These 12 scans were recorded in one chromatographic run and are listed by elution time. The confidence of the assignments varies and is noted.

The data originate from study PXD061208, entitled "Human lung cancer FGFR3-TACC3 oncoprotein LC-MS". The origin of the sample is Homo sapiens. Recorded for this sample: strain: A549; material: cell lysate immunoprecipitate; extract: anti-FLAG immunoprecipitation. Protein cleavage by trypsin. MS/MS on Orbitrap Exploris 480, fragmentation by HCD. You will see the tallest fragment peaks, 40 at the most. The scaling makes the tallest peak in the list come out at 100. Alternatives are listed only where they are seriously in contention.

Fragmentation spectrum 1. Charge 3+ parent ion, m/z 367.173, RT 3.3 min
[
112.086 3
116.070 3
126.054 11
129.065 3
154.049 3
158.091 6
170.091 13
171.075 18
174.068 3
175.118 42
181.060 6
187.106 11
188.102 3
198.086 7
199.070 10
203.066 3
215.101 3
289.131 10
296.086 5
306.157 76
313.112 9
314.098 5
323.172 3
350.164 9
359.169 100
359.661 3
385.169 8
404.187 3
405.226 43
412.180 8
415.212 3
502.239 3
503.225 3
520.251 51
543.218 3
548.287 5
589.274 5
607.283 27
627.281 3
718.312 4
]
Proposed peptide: LSSANGHEER (confidence 0.60)
Ion assignments: Imm-R-NH3 = 112.09 | y1-NH3 = 158.09 | y1 = 175.12 | y5 = 627.28

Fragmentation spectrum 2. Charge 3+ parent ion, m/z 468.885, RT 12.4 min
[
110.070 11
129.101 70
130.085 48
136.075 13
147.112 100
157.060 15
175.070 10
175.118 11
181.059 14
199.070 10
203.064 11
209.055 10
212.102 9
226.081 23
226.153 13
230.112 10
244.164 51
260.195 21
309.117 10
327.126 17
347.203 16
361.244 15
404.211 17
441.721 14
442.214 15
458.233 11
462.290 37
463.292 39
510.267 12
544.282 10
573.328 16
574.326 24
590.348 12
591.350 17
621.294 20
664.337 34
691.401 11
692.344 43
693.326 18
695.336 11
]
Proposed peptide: SDDPVEDDKEKK (confidence 0.90)
Modifications: none
Molecular formula: C57H93N15O26
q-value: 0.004
Stretches of unproven order: S1-D2, P4-K11
Ion assignments: y1-H2O = 129.10 | y1-NH3 = 130.09 | y1 = 147.11 | a2 = 175.07 | b2 = 203.06 | y9++ = 544.28

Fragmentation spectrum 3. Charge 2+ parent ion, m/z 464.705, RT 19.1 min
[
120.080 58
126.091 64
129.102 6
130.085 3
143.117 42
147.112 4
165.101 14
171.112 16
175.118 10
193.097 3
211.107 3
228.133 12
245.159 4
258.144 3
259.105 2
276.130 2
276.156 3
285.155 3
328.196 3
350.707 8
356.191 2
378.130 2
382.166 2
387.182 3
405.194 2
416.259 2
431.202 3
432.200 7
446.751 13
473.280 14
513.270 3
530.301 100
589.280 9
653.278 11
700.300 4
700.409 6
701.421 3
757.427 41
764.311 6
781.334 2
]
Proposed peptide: FQTM[Oxidation]EEK (confidence 0.99)
Modifications: oxidation on M4
Molecular formula: C39H61N9O15S
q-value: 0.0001
Stretches of unproven order: T3-M4
Ion assignments: Imm-F = 120.08 | y1-H2O = 129.10 | y1-NH3 = 130.09 | y1 = 147.11 | y2-H2O = 258.14 | b2-NH3 = 259.11 | b2 = 276.13 | y2 = 276.16 | TM[Oxidation]E internal = 378.13 | y6-H2O++ = 382.17 | y3-H2O = 387.18 | y3 = 405.19 | y5-CH4SO = 589.28 | y5 = 653.28 | y6-NH3 = 764.31 | y6 = 781.33

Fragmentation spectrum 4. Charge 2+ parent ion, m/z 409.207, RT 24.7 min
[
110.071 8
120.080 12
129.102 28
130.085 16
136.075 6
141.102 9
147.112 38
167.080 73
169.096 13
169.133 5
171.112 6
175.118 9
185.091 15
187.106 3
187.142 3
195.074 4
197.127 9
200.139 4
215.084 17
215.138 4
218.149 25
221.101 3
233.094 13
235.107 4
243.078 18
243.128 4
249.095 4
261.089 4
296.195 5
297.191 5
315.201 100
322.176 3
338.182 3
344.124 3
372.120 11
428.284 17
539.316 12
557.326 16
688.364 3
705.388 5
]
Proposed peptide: EMELPAK (confidence 0.99)
Modifications: none
Molecular formula: C35H60N8O12S
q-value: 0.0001
Stretches of unproven order: none
Ion assignments: y1-H2O = 129.10 | y1-NH3 = 130.09 | PA-CO internal = 141.10 | y1 = 147.11 | PA internal = 169.10 | y2-H2O = 200.14 | y2 = 218.15 | a2 = 233.09 | b2-H2O = 243.08 | b2 = 261.09 | y3-H2O = 297.19 | y3 = 315.20 | b3-H2O = 372.12 | y4 = 428.28 | y5-H2O = 539.32 | y5 = 557.33 | y6 = 688.36

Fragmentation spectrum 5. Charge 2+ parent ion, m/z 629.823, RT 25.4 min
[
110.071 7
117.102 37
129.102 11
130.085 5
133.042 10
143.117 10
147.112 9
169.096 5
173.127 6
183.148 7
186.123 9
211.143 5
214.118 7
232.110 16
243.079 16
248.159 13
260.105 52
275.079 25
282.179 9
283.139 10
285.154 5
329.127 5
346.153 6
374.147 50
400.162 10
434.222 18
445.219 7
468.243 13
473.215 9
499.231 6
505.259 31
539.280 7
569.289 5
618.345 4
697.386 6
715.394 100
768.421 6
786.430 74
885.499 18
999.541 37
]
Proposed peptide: VC[Carbamidomethyl]NVAPIAGETK (confidence 0.99)
Modifications: carbamidomethylation on C2
Molecular formula: C53H91N15O18S
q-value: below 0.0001
Stretches of unproven order: V1-C2, G9-E10
Ion assignments: y1-H2O = 129.10 | y1-NH3 = 130.09 | Imm-C(cam) = 133.04 | y1 = 147.11 | AP internal = 169.10 | PI-CO internal = 183.15 | NV-CO internal = 186.12 | PI internal = 211.14 | NV internal = 214.12 | a2 = 232.11 | y2 = 248.16 | b2 = 260.11 | C[Carbamidomethyl]N internal = 275.08 | API internal = 282.18 | NVA internal = 285.15 | a3 = 346.15 | b3 = 374.15 | y4 = 434.22 | a4 = 445.22 | PIAGE internal = 468.24 | b4 = 473.22 | y5 = 505.26 | PIAGET internal = 569.29 | y6 = 618.35 | y7-H2O = 697.39 | y7 = 715.39 | y8-H2O = 768.42 | y8 = 786.43 | y9 = 885.50 | y10 = 999.54

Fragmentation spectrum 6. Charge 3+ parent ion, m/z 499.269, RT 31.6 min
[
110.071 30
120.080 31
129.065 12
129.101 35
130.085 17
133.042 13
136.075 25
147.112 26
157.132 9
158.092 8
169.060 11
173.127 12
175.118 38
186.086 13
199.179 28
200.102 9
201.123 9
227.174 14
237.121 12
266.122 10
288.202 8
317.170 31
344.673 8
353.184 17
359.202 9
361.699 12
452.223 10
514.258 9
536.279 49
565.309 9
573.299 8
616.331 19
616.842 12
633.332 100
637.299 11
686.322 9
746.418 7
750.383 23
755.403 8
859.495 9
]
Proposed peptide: GQSVHQLLPPTYR (confidence 0.99)
Modifications: none
Molecular formula: C67H106N20O19
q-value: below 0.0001
Stretches of unproven order: G1-Q2, S3-Q6, P10-Y12
Ion assignments: Imm-H = 110.07 | Imm-Y = 136.08 | a2 = 158.09 | b2-NH3 = 169.06 | y1 = 175.12 | b2 = 186.09 | LL-CO internal = 199.18 | LL internal = 227.17 | HQ internal = 266.12 | y5++ = 317.17 | QSVH internal = 452.22 | y4 = 536.28 | y5 = 633.33 | b6 = 637.30 | y6 = 746.42 | b7 = 750.38 | y7 = 859.50

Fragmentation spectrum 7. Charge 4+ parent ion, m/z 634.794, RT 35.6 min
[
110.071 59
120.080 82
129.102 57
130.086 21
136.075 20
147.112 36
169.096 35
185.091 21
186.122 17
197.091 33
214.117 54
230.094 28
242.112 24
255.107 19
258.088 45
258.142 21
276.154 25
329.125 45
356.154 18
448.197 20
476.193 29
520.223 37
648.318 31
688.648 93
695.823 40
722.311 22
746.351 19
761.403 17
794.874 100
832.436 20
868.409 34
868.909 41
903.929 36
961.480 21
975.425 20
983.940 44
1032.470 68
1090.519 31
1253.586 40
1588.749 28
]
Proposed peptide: VNGTTPC[Carbamidomethyl]AFPTHYEEALKDEEK (confidence 0.99)
Modifications: carbamidomethylation on C7
Molecular formula: C110H166N28O39S
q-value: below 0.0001
Stretches of unproven order: V1-N2, G3-T5, D19-E20
Ion assignments: Imm-H = 110.07 | Imm-F = 120.08 | y1-H2O = 129.10 | y1-NH3 = 130.09 | Imm-Y = 136.08 | y1 = 147.11 | a2 = 186.12 | b2-NH3 = 197.09 | b2 = 214.12 | PC[Carbamidomethyl]-CO internal = 230.09 | PC[Carbamidomethyl] internal = 258.09 | y2-H2O = 258.14 | y2 = 276.15 | PC[Carbamidomethyl]A internal = 329.13 | PC[Carbamidomethyl]AF internal = 476.19 | y4 = 520.22 | y5 = 648.32 | y17+++ = 688.65 | y11++ = 695.82 | y12++ = 746.35 | y6 = 761.40 | y13++ = 794.87 | y7 = 832.44 | y14++ = 868.41 | y14++ iso1 = 868.91 | y15++ = 903.93 | y8 = 961.48 | y16-NH3++ = 975.43 | y16++ = 983.94 | y17++ = 1032.47 | y9 = 1090.52 | y10 = 1253.59 | y13 = 1588.75

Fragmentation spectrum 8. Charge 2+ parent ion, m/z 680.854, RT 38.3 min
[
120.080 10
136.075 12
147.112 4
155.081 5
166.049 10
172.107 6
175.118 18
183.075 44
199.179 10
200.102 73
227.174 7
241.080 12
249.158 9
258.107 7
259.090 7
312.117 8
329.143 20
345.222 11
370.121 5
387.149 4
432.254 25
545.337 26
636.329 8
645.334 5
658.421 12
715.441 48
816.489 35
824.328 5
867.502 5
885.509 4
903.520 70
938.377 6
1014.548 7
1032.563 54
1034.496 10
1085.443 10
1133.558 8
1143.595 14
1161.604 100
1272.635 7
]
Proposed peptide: AQEESTGLLSGLR (confidence 0.99)
Modifications: none
Molecular formula: C56H97N17O22
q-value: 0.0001
Stretches of unproven order: G11-L12
Ion assignments: a2 = 172.11 | y1 = 175.12 | b2-NH3 = 183.08 | LL-CO internal = 199.18 | b2 = 200.10 | LL internal = 227.17 | EE-H2O internal = 241.08 | QE internal = 258.11 | EE internal = 259.09 | b3-NH3 = 312.12 | b3 = 329.14 | y3 = 345.22 | QEE internal = 387.15 | y4 = 432.25 | y5 = 545.34 | y12-H2O++ = 636.33 | y12++ = 645.33 | y6 = 658.42 | y7 = 715.44 | y8 = 816.49 | y9-H2O = 885.51 | y9 = 903.52 | y10-H2O = 1014.55 | y10 = 1032.56 | y11-H2O = 1143.60 | y11 = 1161.60 | y12-NH3 = 1272.64

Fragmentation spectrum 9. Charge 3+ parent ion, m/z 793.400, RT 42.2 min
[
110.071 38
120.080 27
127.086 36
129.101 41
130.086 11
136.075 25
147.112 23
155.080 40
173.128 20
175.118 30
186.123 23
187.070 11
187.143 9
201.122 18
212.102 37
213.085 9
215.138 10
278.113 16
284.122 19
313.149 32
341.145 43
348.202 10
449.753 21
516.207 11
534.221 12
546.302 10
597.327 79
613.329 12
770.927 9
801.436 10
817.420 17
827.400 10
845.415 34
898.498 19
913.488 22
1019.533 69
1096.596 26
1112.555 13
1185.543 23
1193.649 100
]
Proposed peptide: GPGEPDSPTPLHPPTPPILSTDR (confidence 0.90)
Modifications: none
Molecular formula: C105H164N28O35
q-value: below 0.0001
Stretches of unproven order: G1-P2, P5-D6, S7-T9, P10-H12, P14-T15, P17-D22
Ion assignments: Imm-H = 110.07 | a2 = 127.09 | b2 = 155.08 | LS-CO internal = 173.13 | y1 = 175.12 | GE internal = 187.07 | LS internal = 201.12 | b3 = 212.10 | PD internal = 213.09 | PGE internal = 284.12 | a4 = 313.15 | b4 = 341.15 | PLH internal = 348.20 | y8++ = 449.75 | PTPLH internal = 546.30 | y11++ = 597.33 | y14++ = 770.93 | y7 = 801.44 | y8 = 898.50 | y17++ = 913.49 | y19++ = 1019.53 | y10 = 1096.60 | y21++ = 1112.56 | b12 = 1185.54 | y11 = 1193.65

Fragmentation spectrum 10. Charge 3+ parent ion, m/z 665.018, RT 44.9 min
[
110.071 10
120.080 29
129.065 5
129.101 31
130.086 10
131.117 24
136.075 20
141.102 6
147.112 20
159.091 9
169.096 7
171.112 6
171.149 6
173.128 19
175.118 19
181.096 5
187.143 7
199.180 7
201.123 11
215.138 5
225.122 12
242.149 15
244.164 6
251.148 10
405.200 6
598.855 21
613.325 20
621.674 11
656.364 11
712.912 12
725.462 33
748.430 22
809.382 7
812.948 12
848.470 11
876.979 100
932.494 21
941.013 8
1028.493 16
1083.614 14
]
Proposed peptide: IHQSTNQTPALNLLWEK (confidence 0.90)
Modifications: none
Molecular formula: C89H141N25O27
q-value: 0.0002
Stretches of unproven order: I1-H2, Q3-Q7, P9-E16
Ion assignments: Imm-H = 110.07 | y1-H2O = 129.10 | y1-NH3 = 130.09 | y1 = 147.11 | Imm-W = 159.09 | b2 = 251.15 | b7++ = 405.20 | b7 = 809.38 | y9 = 1083.61

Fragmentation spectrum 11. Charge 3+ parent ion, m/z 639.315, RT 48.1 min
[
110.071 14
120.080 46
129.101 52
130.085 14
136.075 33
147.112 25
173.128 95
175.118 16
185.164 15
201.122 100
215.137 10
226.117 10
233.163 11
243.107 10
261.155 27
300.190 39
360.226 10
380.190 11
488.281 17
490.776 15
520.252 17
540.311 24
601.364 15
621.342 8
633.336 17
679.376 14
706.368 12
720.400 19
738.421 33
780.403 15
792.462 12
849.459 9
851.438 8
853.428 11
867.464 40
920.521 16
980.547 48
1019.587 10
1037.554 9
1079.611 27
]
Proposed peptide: LDKELSESYAFLMVDR (confidence 0.90)
Modifications: none
Molecular formula: C85H134N20O28S
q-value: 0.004
Stretches of unproven order: L1-Y9, M13-D15
Ion assignments: Imm-F = 120.08 | Imm-Y = 136.08 | y1 = 175.12 | a2 = 201.12 | y4 = 520.25 | y5 = 633.34 | y6 = 780.40 | y7 = 851.44

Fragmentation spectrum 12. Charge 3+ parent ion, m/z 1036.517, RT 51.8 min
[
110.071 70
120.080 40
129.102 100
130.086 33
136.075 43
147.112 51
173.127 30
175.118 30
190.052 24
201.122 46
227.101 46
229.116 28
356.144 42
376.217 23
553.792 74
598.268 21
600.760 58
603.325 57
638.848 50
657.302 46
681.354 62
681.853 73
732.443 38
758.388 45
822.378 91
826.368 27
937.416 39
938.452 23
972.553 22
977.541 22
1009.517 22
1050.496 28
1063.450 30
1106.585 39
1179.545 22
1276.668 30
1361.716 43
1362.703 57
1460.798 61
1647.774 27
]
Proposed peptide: KGPAPELQGVEVALAPEELELDPMAM[Oxidation]TQK (confidence 0.60) / KGPAPELQGVEVALAPEELELDPM[Oxidation]AMTQK (confidence 0.30)
Ion assignments (first sequence): y1-H2O = 129.10 | y1-NH3 = 130.09 | y1 = 147.11 | PEE internal = 356.14 | y3 = 376.22 | b11++ = 553.79 | PEELE internal = 598.27 | b12++ = 603.33 | b13++ = 638.85 | y7-CH4SO = 758.39 | y7 = 822.38 | y8 = 937.42 | b10 = 977.54 | y9 = 1050.50 | b11 = 1106.59 | y10 = 1179.55 | b13 = 1276.67 | b15 = 1460.80 | y14 = 1647.77